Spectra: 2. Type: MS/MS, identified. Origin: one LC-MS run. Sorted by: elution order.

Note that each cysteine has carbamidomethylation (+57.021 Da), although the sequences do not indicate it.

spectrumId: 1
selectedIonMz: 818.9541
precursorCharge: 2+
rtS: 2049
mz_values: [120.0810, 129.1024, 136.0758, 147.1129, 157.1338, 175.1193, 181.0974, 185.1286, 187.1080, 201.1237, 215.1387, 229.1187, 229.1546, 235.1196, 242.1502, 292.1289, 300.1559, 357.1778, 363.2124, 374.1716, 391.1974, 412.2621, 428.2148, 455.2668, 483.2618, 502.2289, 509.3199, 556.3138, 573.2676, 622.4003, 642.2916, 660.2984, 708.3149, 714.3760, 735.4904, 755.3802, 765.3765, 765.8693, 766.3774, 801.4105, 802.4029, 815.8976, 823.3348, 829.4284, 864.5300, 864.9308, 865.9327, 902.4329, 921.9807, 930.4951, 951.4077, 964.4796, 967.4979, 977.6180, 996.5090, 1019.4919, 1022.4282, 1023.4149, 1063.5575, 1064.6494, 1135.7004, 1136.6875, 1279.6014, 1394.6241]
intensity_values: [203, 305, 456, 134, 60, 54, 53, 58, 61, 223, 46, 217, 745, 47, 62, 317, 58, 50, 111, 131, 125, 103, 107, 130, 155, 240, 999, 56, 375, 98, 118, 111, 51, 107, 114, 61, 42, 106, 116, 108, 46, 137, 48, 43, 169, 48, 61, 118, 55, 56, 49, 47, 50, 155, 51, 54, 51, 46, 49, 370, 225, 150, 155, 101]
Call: [Gln->pyro-Glu]-QVYQASLELIPHKK
Reliability: confident
Runners-up: none
Formula: C76H121N19O21 | From protein: Crooked neck-like protein 1 (CRNKL1, Q9BZJ0) | Species: Homo sapiens
Peak identities: y1 = 147.1129 | y3 = 412.2621 | y4 = 509.3199 | y5 = 622.4003 | y6 = 735.4904 | y7 = 864.5300 | y8 = 977.6180 | y9 = 1064.6494 | y10 = 1135.7004 | b3 = 374.1716 | b4 = 502.2289 | b5 = 573.2676 | b6 = 660.2984 | b8 = 902.4329 | y1-H2O = 129.1024 | b6-H2O = 642.2916 | b7-H2O = 755.3802 | internal SL = 201.1237 | internal PH = 235.1196 | internal YQ = 292.1289 | internal PHK = 363.2124 | internal VYQ = 391.1974 | Imm-Y = 136.0758

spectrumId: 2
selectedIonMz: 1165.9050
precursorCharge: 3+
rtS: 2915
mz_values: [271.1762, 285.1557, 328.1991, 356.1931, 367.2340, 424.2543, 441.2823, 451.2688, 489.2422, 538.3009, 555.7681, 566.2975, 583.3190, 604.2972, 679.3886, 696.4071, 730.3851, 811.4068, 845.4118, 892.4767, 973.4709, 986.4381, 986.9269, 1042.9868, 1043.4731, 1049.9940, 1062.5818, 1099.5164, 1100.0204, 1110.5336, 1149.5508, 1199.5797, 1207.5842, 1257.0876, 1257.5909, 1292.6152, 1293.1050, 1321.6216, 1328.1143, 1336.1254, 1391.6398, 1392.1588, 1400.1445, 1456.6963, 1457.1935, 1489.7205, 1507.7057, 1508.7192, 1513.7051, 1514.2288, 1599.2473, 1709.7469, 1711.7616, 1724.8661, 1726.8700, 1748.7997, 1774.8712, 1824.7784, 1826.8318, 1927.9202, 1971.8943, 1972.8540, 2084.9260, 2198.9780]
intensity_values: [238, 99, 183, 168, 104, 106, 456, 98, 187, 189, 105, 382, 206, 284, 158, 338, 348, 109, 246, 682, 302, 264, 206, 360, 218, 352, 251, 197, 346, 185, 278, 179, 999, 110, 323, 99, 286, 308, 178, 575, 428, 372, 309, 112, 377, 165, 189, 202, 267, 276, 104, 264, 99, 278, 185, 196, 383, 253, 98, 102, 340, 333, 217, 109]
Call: AGGLGLNLQSADTVIIFDSDWNPHQDLQAQDR with an M+1 precursor
Reliability: probable
Runners-up: none
Formula: C151H232N44O52 | From protein: SWI/SNF-related matrix-associated actin-dependent regulator of chromatin subfamily A member 4 (SMARCA4, P51532) | Species: Homo sapiens
Peak identities: y4 = 489.2422 | y6 = 730.3851 | y7 = 845.4118 | y8 = 973.4709 | y9 = 1110.5336 | y9++ = 555.7681 | y10 = 1207.5842 | y10++ = 604.2972 | y11 = 1321.6216 | y12 = 1507.7057 | y14 = 1709.7469 | y15 = 1824.7784 | y16 = 1971.8943 | y16++ = 986.4381 | y17 = 2084.9260 | y17++ = 1042.9868 | y18++ = 1099.5164 | y20++ = 1199.5797 | y21++ = 1257.0876 | y22++ = 1292.6152 | y23++ = 1336.1254 | y24++ = 1400.1445 | y25++ = 1456.6963 | y26++ = 1513.7051 | b5 = 356.1931 | b7 = 583.3190 | b8 = 696.4071 | y12-H2O = 1489.7205 | y24-NH3++ = 1391.6398 | b6-H2O = 451.2688 | b7-NH3 = 566.2975 | b8-NH3 = 679.3886 | a5 = 328.1991 | internal GLN = 285.1557 | y18++ iso1 = 1100.0204 | y21++ iso1 = 1257.5909 | y25++ iso1 = 1457.1935 | y12 iso1 = 1508.7192

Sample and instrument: Material from Homo sapiens was analysed. Experimental condition: run type: fraction series; strain: Hep3B; material: cells; health: hepatocellular carcinoma; method: Q Exactive, data-dependent LC-MS/MS; fraction: fraction 10. Fragmentation = HCD.